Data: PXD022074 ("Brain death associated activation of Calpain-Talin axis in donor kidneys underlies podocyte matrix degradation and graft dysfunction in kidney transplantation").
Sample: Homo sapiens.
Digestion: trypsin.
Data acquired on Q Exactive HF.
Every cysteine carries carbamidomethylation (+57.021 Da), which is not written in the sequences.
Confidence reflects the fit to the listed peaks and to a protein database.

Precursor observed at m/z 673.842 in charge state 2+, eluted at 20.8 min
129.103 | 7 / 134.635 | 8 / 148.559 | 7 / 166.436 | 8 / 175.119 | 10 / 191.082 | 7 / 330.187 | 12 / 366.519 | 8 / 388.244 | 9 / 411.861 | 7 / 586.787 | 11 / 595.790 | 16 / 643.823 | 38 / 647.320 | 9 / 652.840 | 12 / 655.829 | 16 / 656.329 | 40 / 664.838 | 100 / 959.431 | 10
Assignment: AASLTEDRDRGR
Probability correct: 0.60
Next best: none of these (0.40)
Peak identities: 664.84 precursor-H2O(2+), 586.79 b11(2+), 959.43 b9, 175.12 y1, 388.24 y3